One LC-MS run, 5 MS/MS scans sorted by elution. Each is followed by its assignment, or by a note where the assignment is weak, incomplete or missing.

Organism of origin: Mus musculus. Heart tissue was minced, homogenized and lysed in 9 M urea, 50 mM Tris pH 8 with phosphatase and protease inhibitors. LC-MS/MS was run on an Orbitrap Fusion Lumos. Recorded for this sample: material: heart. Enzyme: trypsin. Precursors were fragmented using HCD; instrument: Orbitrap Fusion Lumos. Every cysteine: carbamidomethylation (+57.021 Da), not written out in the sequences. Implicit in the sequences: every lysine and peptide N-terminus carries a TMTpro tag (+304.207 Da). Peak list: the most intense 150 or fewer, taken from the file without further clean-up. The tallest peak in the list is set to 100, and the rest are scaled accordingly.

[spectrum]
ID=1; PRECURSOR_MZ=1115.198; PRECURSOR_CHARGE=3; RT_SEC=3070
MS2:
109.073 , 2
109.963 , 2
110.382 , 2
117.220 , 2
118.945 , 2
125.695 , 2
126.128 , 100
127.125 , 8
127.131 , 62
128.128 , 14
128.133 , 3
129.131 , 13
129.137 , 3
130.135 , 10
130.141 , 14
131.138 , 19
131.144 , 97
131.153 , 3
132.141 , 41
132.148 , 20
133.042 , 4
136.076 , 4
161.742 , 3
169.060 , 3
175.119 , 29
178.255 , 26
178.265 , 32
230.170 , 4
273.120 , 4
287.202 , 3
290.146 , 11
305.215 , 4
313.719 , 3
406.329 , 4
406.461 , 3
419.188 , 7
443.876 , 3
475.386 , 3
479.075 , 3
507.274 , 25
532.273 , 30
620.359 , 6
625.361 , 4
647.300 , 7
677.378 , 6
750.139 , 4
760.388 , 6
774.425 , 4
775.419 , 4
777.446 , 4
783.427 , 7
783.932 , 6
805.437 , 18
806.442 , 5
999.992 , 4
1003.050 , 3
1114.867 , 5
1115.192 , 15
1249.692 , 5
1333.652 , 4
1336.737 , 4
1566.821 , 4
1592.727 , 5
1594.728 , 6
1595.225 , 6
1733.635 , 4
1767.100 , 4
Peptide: SDIGQYTCDCGTDQTSGKLDIEDR picked at isotope +1 (prob. 99%)
Mods: only the fixed ones; Molecular formula: C124[13C]14H222N34[15N]4O53S2; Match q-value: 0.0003; Taxon: Mus musculus; Measured neutral mass: 3342.572 Da (M+1 peak)
Identified fragments:
* 175.119 = y1
* 290.146 = y2
* 419.188 = y3
* 532.273 = y4
* 647.300 = y5
* 760.388 = y6
* 625.361 = y8++
* 1336.737 = y9
* 783.427 = y11++
* 999.992 = y15++
* 507.274 = b2
* 620.359 = b3
* 677.378 = b4
* 805.437 = b5
* 273.120 = y2-NH3
* 774.425 = y11-H2O++
* 777.446 = a5
* 1114.867 = p+++
* 133.042 = Imm-C(cam)
* 136.076 = Imm-Y
* 305.215 = tag ion
* 126.128 = reporter
* 127.125 = reporter
* 127.131 = reporter
* 128.128 = reporter
* 128.133 = reporter
* 129.131 = reporter
* 129.137 = reporter
* 130.135 = reporter
* 130.141 = reporter
* 131.138 = reporter
* 131.144 = reporter
* 132.141 = reporter
* 132.148 = reporter
* 783.932 = y11++ 13C
* 806.442 = b5 13C
* 1115.192 = p+++ 13C

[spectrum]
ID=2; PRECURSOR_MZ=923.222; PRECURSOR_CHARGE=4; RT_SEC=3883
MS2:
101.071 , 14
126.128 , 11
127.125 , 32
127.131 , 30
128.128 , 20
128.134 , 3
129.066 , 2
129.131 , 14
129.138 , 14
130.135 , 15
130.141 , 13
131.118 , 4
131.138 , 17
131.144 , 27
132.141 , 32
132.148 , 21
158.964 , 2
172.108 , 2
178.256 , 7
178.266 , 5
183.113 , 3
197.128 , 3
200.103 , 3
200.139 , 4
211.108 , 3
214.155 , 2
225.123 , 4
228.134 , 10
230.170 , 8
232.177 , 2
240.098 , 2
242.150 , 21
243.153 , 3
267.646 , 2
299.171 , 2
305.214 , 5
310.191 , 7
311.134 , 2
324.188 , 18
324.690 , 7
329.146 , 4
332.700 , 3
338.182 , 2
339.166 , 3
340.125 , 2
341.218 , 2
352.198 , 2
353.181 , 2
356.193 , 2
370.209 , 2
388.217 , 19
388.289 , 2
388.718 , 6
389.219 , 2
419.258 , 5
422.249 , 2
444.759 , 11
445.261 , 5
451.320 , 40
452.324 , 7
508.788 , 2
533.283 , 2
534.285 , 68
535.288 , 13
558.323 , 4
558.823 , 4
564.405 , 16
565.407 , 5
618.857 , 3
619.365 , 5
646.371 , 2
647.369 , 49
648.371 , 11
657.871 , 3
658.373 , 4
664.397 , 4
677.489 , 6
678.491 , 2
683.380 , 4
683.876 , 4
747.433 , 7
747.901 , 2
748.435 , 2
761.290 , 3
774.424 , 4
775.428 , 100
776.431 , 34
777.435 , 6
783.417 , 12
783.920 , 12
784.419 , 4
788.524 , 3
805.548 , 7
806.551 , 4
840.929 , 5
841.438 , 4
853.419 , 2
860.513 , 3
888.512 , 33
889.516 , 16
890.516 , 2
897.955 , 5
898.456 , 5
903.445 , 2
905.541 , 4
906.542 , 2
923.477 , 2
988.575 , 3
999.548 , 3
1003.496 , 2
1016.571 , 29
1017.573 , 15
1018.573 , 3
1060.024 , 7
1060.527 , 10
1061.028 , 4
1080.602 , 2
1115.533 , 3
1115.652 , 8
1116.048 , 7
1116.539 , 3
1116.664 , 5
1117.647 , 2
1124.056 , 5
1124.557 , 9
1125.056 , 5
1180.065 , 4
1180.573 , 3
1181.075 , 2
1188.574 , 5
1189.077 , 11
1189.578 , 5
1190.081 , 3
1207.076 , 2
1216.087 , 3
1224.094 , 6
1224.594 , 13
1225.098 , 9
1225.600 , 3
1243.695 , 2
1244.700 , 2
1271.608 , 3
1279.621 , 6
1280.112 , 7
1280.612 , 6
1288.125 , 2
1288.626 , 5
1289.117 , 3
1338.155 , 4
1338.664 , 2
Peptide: NDLQLQVQAEQD[Dehydrated]NLNDAEERCDQLIK (prob. 85%)
Mods: dehydration on D12; Molecular formula: C142[13C]14H255N41[15N]4O55S; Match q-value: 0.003; Taxon: Mus musculus; Measured neutral mass: 3688.859 Da
Identified fragments:
* 451.320 = y1
* 564.405 = y2
* 677.489 = y3
* 805.548 = y4
* 1080.602 = y6
* 618.857 = y7++
* 683.380 = y8++
* 747.901 = y9++
* 783.417 = y10++
* 840.929 = y11++
* 897.955 = y12++
* 1060.024 = y15++
* 1124.056 = y16++
* 1188.574 = y17++
* 1224.094 = y18++
* 1288.125 = y19++
* 419.258 = b1
* 534.285 = b2
* 647.369 = b3
* 775.428 = b4
* 888.512 = b5
* 1016.571 = b6
* 1243.695 = b8
* 788.524 = y4-NH3
* 1115.533 = y16-NH3++
* 1180.065 = y17-NH3++
* 1279.621 = y19-NH3++
* 999.548 = b6-NH3
* 747.433 = a4
* 860.513 = a5
* 988.575 = a6
* 172.108 = int QA-CO
* 200.103 = int QA
* 200.139 = int QV-CO
* 214.155 = int LQ-CO
* 228.134 = int QV
* 242.150 = int LQ
* 299.171 = int VQA
* 311.134 = int QAE-H2O
* 329.146 = int QAE
* 340.125 = int QD[Dehydrated]N
* 341.218 = int LQV
* 356.193 = int QVQ
* 370.209 = int QLQ
* 101.071 = Imm-Q
* 305.214 = tag ion
* 126.128 = reporter
* 127.125 = reporter
* 127.131 = reporter
* 128.128 = reporter
* 128.134 = reporter
* 129.131 = reporter
* 129.138 = reporter
* 130.135 = reporter
* 130.141 = reporter
* 131.138 = reporter
* 131.144 = reporter
* 132.141 = reporter
* 132.148 = reporter
* 243.153 = int LQ 13C
* 452.324 = y1 13C
* 535.288 = b2 13C
* 565.407 = y2 13C
* 619.365 = y7++ 13C
* 648.371 = b3 13C
* 678.491 = y3 13C
* 683.876 = y8++ 13C
* 748.435 = a4 13C
* 776.431 = b4 13C
* 777.435 = b4 13C2
* 783.920 = y10++ 13C
* 784.419 = y10++ 13C2
* 806.551 = y4 13C
* 841.438 = y11++ 13C
* 889.516 = b5 13C
* 890.516 = b5 13C2
* 898.456 = y12++ 13C
* 1017.573 = b6 13C
* 1018.573 = b6 13C2
* 1060.527 = y15++ 13C
* 1061.028 = y15++ 13C2
* 1124.557 = y16++ 13C
* 1125.056 = y16++ 13C2
* 1180.573 = y17-NH3++ 13C
* 1181.075 = y17-NH3++ 13C2
* 1189.077 = y17++ 13C
* 1189.578 = y17++ 13C2
* 1190.081 = y17++ 13C3
* 1224.594 = y18++ 13C
* 1225.098 = y18++ 13C2
* 1225.600 = y18++ 13C3
* 1244.700 = b8 13C
* 1280.112 = y19-NH3++ 13C
* 1280.612 = y19-NH3++ 13C2
* 1288.626 = y19++ 13C
* 1289.117 = y19++ 13C2

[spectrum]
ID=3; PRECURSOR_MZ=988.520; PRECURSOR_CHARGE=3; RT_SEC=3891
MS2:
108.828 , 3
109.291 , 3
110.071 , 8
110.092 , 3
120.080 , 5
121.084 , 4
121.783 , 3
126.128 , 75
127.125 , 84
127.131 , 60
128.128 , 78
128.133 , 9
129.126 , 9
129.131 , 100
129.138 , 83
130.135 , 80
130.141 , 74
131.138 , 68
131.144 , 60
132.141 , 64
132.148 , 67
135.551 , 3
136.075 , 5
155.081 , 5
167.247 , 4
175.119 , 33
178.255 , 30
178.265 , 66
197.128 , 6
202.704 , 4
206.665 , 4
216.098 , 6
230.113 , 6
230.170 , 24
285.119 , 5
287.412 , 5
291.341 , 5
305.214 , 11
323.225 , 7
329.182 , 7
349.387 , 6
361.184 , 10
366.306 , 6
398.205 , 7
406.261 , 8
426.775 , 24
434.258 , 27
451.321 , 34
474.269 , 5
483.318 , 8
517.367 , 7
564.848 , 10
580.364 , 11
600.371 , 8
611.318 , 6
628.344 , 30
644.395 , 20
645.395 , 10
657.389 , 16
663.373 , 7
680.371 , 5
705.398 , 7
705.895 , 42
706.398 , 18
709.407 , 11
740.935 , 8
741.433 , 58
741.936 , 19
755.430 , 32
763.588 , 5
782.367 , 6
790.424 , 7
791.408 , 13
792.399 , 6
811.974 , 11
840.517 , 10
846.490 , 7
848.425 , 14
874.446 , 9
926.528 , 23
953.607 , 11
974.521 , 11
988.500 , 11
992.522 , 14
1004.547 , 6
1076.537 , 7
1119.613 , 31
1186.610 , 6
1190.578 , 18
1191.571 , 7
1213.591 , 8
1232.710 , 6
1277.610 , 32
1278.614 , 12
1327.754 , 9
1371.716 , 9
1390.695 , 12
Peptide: KDLYANN[Ammonia-loss]VLSGGTTM[Oxidation]YPGIADR (prob. 70%)
Measured neutral mass: 2962.538 Da
Identified fragments:
* 175.119 = y1
* 361.184 = y3
* 474.269 = y4
* 628.344 = y6
* 791.408 = y7
* 426.775 = b2++
* 483.318 = b3++
* 564.848 = b4++
* 600.371 = b5++
* 657.389 = b6++
* 705.895 = b7++
* 755.430 = b8++
* 811.974 = b9++
* 611.318 = y6-NH3
* 874.446 = y8-CH4SO
* 1076.537 = y10-CH4SO
* 1190.578 = y12-CH4SO
* 1277.610 = y13-CH4SO
* 1390.695 = y14-CH4SO
* 846.490 = b10-H2O++
* 1004.547 = b14-H2O++
* 216.098 = int GGT
* 136.075 = Imm-Y
* 305.214 = tag ion
* 126.128 = reporter
* 127.125 = reporter
* 127.131 = reporter
* 128.128 = reporter
* 128.133 = reporter
* 129.126 = reporter
* 129.131 = reporter
* 129.138 = reporter
* 130.135 = reporter
* 130.141 = reporter
* 131.138 = reporter
* 131.144 = reporter
* 132.141 = reporter
* 132.148 = reporter
* 706.398 = b7++ 13C
* 1278.614 = y13-CH4SO 13C

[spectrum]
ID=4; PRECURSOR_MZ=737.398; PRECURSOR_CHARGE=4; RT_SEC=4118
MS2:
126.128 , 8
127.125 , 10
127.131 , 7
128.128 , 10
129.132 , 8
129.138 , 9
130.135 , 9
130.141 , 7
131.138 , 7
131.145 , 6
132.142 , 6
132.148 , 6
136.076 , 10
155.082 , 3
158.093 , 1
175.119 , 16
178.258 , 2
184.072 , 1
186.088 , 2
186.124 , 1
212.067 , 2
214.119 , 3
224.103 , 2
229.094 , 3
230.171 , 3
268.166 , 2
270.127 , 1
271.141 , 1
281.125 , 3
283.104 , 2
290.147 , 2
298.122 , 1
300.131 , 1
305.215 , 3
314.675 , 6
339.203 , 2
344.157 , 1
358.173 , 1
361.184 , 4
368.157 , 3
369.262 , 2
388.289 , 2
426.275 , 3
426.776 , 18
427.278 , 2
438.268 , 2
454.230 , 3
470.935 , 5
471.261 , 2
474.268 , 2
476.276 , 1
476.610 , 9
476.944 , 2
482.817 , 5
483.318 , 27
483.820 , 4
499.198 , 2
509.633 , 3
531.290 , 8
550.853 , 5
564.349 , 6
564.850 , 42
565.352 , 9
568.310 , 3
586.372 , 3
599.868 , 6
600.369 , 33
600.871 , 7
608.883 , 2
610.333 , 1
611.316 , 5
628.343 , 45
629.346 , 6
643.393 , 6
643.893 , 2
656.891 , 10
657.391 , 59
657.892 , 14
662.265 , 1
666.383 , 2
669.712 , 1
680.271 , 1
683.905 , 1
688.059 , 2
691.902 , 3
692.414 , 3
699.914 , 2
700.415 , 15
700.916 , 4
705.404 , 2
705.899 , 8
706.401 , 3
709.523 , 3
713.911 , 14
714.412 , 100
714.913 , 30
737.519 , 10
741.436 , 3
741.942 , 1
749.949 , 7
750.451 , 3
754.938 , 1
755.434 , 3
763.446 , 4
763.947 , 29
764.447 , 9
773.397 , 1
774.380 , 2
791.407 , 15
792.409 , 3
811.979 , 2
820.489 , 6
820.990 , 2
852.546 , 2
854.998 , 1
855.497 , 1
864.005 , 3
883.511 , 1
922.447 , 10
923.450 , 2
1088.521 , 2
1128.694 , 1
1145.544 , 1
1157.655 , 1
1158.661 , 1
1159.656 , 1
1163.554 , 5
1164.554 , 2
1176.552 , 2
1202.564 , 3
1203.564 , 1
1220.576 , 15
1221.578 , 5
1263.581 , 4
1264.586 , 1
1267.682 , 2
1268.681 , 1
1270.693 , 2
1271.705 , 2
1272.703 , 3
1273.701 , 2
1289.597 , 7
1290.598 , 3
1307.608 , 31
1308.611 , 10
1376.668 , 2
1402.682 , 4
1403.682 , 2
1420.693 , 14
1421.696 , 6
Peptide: KDLYANNVLSGGT[Dehydrated]TMYPGIADR (prob. 45%) or KDLYANNVLSGGTT[Dehydrated]MYPGIADR (prob. 45%)
Too few site-determining ions to place the modification firmly.
Measured neutral mass: 2945.563 Da
Identified fragments for the leading candidate:
* 175.119 = y1
* 290.147 = y2
* 361.184 = y3
* 474.268 = y4
* 531.290 = y5
* 628.343 = y6
* 314.675 = y6++
* 791.407 = y7
* 922.447 = y8
* 1163.554 = y11
* 1220.576 = y12
* 1307.608 = y13
* 1420.693 = y14
* 369.262 = b1++
* 852.546 = b2
* 426.776 = b2++
* 483.318 = b3++
* 1128.694 = b4
* 564.850 = b4++
* 600.369 = b5++
* 657.391 = b6++
* 714.412 = b7++
* 763.947 = b8++
* 820.489 = b9++
* 864.005 = b10++
* 158.093 = y1-NH3
* 344.157 = y3-NH3
* 610.333 = y6-H2O
* 611.316 = y6-NH3
* 773.397 = y7-H2O
* 774.380 = y7-NH3
* 1088.521 = y10-H2O
* 1145.544 = y11-H2O
* 1202.564 = y12-H2O
* 1289.597 = y13-H2O
* 1402.682 = y14-H2O
* 705.404 = b7-H2O++
* 705.899 = b7-NH3++
* 754.938 = b8-H2O++
* 755.434 = b8-NH3++
* 811.979 = b9-NH3++
* 854.998 = b10-H2O++
* 883.511 = b11-H2O++
* 709.523 = a1
* 155.082 = int PG
* 186.088 = int AN
* 186.124 = int NV-CO
* 214.119 = int NV
* 229.094 = int NN
* 268.166 = int PGI
* 300.131 = int ANN
* 339.203 = int PGIA
* 454.230 = int PGIAD
* 136.076 = Imm-Y
* 305.215 = tag ion
* 126.128 = reporter
* 127.125 = reporter
* 127.131 = reporter
* 128.128 = reporter
* 129.132 = reporter
* 129.138 = reporter
* 130.135 = reporter
* 130.141 = reporter
* 131.138 = reporter
* 131.145 = reporter
* 132.142 = reporter
* 132.148 = reporter
* 427.278 = b2++ 13C
* 483.820 = b3++ 13C
* 565.352 = b4++ 13C
* 600.871 = b5++ 13C
* 629.346 = y6 13C
* 657.892 = b6++ 13C
* 706.401 = b7-NH3++ 13C
* 714.913 = b7++ 13C
* 764.447 = b8++ 13C
* 792.409 = y7 13C
* 820.990 = b9++ 13C
* 855.497 = b10-H2O++ 13C
* 923.450 = y8 13C
* 1164.554 = y11 13C
* 1203.564 = y12-H2O 13C
* 1221.578 = y12 13C
* 1290.598 = y13-H2O 13C
* 1308.611 = y13 13C
* 1403.682 = y14-H2O 13C
* 1421.696 = y14 13C

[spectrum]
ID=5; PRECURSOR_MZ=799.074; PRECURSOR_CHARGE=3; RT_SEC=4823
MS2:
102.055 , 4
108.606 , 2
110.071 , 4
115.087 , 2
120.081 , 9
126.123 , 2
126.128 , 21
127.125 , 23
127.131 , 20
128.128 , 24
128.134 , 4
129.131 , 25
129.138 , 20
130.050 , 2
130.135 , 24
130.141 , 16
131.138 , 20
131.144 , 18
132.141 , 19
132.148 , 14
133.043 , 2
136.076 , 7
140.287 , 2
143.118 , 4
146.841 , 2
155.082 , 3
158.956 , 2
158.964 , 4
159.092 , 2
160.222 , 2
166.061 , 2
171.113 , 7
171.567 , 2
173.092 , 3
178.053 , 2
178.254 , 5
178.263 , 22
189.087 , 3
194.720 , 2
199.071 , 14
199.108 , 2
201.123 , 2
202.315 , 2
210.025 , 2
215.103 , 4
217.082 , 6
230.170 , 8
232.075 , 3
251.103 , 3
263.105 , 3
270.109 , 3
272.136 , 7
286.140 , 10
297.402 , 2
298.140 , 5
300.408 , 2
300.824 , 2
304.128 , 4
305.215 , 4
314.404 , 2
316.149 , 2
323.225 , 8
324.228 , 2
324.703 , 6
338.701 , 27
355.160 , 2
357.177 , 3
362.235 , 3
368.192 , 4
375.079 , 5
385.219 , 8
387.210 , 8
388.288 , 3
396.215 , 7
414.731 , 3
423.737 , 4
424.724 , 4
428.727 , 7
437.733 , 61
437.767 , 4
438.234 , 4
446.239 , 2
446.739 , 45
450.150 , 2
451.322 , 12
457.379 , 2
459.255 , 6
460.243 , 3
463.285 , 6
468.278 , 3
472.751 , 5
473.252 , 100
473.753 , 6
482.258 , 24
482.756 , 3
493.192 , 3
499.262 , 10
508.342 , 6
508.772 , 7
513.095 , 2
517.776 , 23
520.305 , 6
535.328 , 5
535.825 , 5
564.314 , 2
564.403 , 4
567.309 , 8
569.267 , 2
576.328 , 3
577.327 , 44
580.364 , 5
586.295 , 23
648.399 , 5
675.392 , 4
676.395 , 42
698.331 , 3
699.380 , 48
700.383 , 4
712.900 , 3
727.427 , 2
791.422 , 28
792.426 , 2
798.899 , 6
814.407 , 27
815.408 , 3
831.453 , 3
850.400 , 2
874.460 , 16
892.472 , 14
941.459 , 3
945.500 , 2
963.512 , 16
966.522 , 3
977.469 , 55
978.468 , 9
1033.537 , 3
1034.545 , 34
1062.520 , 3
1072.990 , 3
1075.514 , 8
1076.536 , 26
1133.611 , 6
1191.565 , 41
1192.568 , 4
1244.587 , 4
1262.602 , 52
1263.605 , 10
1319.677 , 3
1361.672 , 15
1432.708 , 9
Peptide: GTGGVDTAAVADVYDISNID[Dehydrated]R (prob. 85%)
Mods: dehydration on D20; Molecular formula: C96[13C]7H164N26[15N]2O37; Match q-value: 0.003; Taxon: Mus musculus; Measured neutral mass: 2394.200 Da
Identified fragments:
* 272.136 = y2
* 385.219 = y3
* 499.262 = y4
* 586.295 = y5
* 699.380 = y6
* 814.407 = y7
* 977.469 = y8
* 1076.536 = y9
* 1191.565 = y10
* 1262.602 = y11
* 1361.672 = y12
* 1432.708 = y13
* 362.235 = b1
* 463.285 = b2
* 520.305 = b3
* 577.327 = b4
* 676.395 = b5
* 791.422 = b6
* 892.472 = b7
* 963.512 = b8
* 1034.545 = b9
* 1133.611 = b10
* 1319.677 = b12
* 368.192 = y3-NH3
* 569.267 = y5-NH3
* 1244.587 = y11-H2O
* 874.460 = b7-H2O
* 945.500 = b8-H2O
* 648.399 = a5
* 143.118 = int AV-CO
* 155.082 = int TA-H2O
* 171.113 = int AV
* 173.092 = int TA
* 189.087 = int DT-CO
* 199.071 = int DT-H2O
* 201.123 = int IS
* 215.103 = int VD
* 217.082 = int DT
* 286.140 = int VAD
* 298.140 = int VDT-H2O
* 316.149 = int VDT
* 357.177 = int AVAD
* 493.192 = int DVYD
* 136.076 = Imm-Y
* 305.215 = tag ion
* 126.123 = reporter
* 126.128 = reporter
* 127.125 = reporter
* 127.131 = reporter
* 128.128 = reporter
* 128.134 = reporter
* 129.131 = reporter
* 129.138 = reporter
* 130.135 = reporter
* 130.141 = reporter
* 131.138 = reporter
* 131.144 = reporter
* 132.141 = reporter
* 132.148 = reporter
* 700.383 = y6 13C
* 792.426 = b6 13C
* 815.408 = y7 13C
* 978.468 = y8 13C
* 1192.568 = y10 13C
* 1263.605 = y11 13C